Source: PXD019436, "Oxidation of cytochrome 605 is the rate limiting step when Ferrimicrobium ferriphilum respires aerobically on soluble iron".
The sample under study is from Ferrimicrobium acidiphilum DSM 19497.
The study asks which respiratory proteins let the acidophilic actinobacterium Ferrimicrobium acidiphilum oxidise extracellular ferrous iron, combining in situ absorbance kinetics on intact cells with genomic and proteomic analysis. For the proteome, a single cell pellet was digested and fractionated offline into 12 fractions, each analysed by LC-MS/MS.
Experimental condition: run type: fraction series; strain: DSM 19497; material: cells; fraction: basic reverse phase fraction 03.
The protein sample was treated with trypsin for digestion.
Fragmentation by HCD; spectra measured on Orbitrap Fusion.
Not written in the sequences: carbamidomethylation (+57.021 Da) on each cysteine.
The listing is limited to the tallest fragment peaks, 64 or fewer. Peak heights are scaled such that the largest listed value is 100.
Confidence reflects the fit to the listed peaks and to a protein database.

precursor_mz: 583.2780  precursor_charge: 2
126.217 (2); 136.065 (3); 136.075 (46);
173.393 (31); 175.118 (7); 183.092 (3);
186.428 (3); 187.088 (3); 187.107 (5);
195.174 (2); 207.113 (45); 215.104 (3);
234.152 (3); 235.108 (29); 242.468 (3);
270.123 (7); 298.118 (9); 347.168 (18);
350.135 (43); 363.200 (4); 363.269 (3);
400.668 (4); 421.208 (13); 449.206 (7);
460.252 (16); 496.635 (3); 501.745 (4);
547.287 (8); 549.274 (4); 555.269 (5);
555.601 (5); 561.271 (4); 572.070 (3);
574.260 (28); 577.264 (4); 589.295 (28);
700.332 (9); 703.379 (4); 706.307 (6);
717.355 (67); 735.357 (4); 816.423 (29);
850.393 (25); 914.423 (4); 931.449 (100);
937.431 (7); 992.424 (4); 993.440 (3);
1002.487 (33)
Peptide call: YADVQEIGDR
Posterior probability: 99%
Molecular formula: C49H76N14O19
Intensity explained: 73%
Backbone bonds with an ion: 8 of 9
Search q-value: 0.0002
Protein: Cell division protein SepF (sepF, A0A0D8FWK0)
Taxon: Ferrimicrobium acidiphilum
Order not fixed by the main ion series: G8-D9
Identified fragments:
175.118: y1
347.168: y3
460.252: y4
589.295: y5
717.355: y6
816.423: y7
931.449: y8
1002.487: y9
501.745: y9^2
235.108: b2
350.135: b3
449.206: b4
577.264: b5
706.307: b6
700.332: y6-17
914.423: y8-17
207.113: a2
421.208: a4
187.107: int. DV-28
215.104: int. DV
136.075: imm(Y)